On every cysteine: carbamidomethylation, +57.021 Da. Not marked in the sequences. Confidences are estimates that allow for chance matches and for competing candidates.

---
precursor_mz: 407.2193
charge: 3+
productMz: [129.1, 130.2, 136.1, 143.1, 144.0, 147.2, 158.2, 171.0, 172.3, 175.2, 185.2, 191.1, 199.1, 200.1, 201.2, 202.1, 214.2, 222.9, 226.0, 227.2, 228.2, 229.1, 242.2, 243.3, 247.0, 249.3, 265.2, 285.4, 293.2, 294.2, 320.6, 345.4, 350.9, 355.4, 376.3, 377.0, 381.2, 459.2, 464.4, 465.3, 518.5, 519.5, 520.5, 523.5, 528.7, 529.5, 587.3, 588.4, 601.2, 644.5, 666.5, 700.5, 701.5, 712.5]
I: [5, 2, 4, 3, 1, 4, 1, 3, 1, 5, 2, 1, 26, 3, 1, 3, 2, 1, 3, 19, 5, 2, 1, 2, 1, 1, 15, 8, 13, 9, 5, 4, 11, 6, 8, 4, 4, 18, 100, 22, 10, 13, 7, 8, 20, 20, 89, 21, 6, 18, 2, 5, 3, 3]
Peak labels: y1 (175.2), y4 (459.2), y9²⁺ (464.4), b2 (293.2), b7²⁺ (381.2), b10²⁺ (523.5), a2 (265.2), Y immonium (136.1)
Interpretation: EYNALVAQGVR
Confidence: very low, 35%
Observed mass: 1218.636 Da

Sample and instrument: The origin of the sample is Mus musculus. Experimental condition: material: testis lysate; treatment: immunoprecipitation with anti-ASB9 antibody; extract: ASB9 immunoprecipitate, in-gel digest. The protein sample was treated with trypsin for digestion. Analysis was carried out on LTQ Orbitrap Velos. Fragment m/z values are accurate only to about 0.5.